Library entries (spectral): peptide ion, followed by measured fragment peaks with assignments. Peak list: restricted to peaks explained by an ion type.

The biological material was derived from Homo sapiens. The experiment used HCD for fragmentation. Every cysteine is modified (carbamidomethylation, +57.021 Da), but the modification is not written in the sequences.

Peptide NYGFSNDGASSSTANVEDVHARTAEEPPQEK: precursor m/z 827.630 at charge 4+
• mz 120.082 abund 16 (Imm-F)
• mz 129.103 abund 36 (y1-H2O)
• mz 136.076 abund 29 (Imm-Y)
• mz 250.119 abund 100 (a2)
• mz 278.115 abund 49 (b2)
• mz 302.135 abund 14 (int(TAE))
• mz 335.136 abund 37 (b3)
• mz 598.321 abund 77 (y5)
• mz 696.849 abund 17 (y12++)
• mz 746.387 abund 23 (y13++)
• mz 803.894 abund 17 (y14++)
• mz 818.386 abund 9 (y23+++)
• mz 868.419 abund 56 (y15++)
• mz 917.946 abund 14 (y16++)
• mz 918.454 abund 19 (y16++ 13C)
• mz 974.978 abund 46 (y17++)
• mz 1010.495 abund 33 (y18++)
• mz 1061.020 abund 27 (y19++)
• mz 1104.523 abund 17 (y20++)
• mz 1148.057 abund 18 (y21++)
• mz 1191.568 abund 28 (y22++)
• mz 1255.586 abund 14 (y24++)
Est. probability: 0.99